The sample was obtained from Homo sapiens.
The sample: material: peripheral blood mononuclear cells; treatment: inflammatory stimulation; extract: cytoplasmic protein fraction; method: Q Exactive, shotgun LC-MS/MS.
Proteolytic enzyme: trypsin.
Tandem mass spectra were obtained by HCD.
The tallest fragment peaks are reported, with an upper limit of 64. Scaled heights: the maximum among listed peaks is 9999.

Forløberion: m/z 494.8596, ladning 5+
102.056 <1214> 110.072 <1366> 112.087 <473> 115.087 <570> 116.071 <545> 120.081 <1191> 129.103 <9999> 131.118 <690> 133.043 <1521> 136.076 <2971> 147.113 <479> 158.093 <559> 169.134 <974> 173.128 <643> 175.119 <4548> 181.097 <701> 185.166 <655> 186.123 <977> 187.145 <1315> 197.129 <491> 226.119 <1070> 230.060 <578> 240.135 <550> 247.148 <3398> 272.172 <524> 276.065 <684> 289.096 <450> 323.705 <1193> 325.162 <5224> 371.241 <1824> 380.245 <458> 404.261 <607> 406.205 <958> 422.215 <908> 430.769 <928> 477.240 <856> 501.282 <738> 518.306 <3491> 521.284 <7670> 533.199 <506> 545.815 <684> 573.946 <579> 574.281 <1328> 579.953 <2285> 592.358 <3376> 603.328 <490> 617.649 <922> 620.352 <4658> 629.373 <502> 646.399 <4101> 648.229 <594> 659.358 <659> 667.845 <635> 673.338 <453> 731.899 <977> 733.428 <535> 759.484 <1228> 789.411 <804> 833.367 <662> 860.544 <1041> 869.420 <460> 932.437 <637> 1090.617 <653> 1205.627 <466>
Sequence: [Gln->pyro-Glu]-QGRPVVIC[Carbamidomethyl]DKEDTETIKNTKR
Probability: 0.99
Modified residues: cyclisation to pyroglutamate on the N-terminus and carbamidomethylation on C8; Theoretical neutral mass: 2469.2646 Da; Mass error: -1.2 ppm; Backbone bonds with an ion: 16 of 20; Observed mass: 2469.262 Da
Fragment matches:
y1	175.119
y3	404.261
y4	518.306
y5	646.399
y5++	323.705
y6	759.484
y6++	380.245
y7++	430.769
y9	1090.617
y9++	545.815
y10++	603.328
y11++	667.845
y12++	731.899
y13++	789.411
y14++	869.420
y14+++	579.953
y15+++	617.649
b3	325.162
b4	422.215
b5	521.284
b6	620.352
b7	733.428
y1-NH3	158.093
y4-NH3	501.282
y5-NH3	629.373
y6-H2O++	371.241
a6	592.358
int(PV-CO)	169.134
int(PV)	197.129
int(C[Carbamidomethyl]D)	276.065
int(C[Carbamidomethyl]DKE)	533.199
imm(E)	102.056
imm(R-NH3)	112.087
imm(C(cam))	133.043